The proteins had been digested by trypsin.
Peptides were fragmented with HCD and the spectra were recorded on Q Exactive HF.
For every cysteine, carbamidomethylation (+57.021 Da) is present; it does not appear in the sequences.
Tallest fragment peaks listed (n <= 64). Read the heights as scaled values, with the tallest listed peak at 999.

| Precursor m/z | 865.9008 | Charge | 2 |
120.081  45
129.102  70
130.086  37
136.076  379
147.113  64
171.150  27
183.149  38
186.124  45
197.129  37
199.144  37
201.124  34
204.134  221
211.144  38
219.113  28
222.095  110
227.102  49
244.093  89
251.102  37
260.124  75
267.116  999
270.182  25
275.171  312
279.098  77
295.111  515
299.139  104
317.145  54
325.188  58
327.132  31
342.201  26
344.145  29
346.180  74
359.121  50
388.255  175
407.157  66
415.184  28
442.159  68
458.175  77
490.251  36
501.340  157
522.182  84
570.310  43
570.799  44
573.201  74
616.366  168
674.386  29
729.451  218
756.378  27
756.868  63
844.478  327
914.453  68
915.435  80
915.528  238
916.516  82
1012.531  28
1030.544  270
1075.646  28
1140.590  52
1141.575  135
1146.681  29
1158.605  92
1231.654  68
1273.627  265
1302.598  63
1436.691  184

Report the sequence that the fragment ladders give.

The precursor is at m/z 865.9008, its charge is 2+, and its neutral mass is 1729.787 Da.

From a start of water plus a proton (19.018), the y ions read from the C-terminal end:
y1 147.113: +128.095 = K
y2 204.134: +57.021 = G
y3 275.171: +71.037 = A
y4 388.255: +113.084 = L/I
y5 501.340: +113.085 = L/I
y6 616.366: +115.026 = D
y7 729.451: +113.085 = L/I
y8 844.478: +115.027 = maybe D
y(n) 1030.544: +186.066 = a mass that would fit W, or A + D, or E + G
y(n) 1158.605: +128.061 = Q
y(n) 1273.627: +115.022 = D
y(n) 1436.691: +163.064 = Y
From the last y ion to the whole peptide (MH+): 294.10 = a mass that would fit F + M(+15.99), or M + Y

b ions read from the N-terminal end; the starting point is a proton (1.007):
b2 295.111: +294.104 = a mass that would fit F + M(+15.99), or M + Y
b3 458.175: +163.064 = Y
b4 573.201: +115.026 = D

That gives [gap 294.104]YDQ[gap 186.066][gap 115.027]LDLLAGK; these steps do not settle the rest. Leu and Ile weigh the same, so both are written L.

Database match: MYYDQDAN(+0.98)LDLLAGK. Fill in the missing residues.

294.104 Da is MY, whose residues add up to 294.104.
186.066 Da is DA, whose residues add up to 186.064.
115.027 Da is N(+0.98), whose residues add up to 115.027.
Calculated mass 1729.787 Da; observed 1729.787 Da.

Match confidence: secure
Fragment assignments:
- y1, 147.113
- y2, 204.134
- y3, 275.171
- y4, 388.255
- y5, 501.340
- y6, 616.366
- y7, 729.451
- y8, 844.478
- y10, 1030.544
- y11, 1158.605
- y12, 1273.627
- y13, 1436.691
- b2, 295.111
- b3, 458.175
- b4, 573.201
- y1-H2O, 129.102
- y1-NH3, 130.086
- y2-H2O, 186.124
- y10-H2O, 1012.531
- y11-H2O, 1140.590
- y11-NH3, 1141.575
- y11-H2O 2+, 570.799
- a2, 267.116
- int. DQ, 244.093
- int. YD-CO, 251.102
- int. YD, 279.098
- int. YY-CO, 299.139
- int. YY, 327.132
- int. LDL, 342.201
- int. N(+0.98)LD, 344.145
- int. DQD, 359.121
- int. YDQ, 407.157
- int. DAN(+0.98)L, 415.184
- int. YYD, 442.159
- int. YDQD, 522.182
- imm Y, 136.076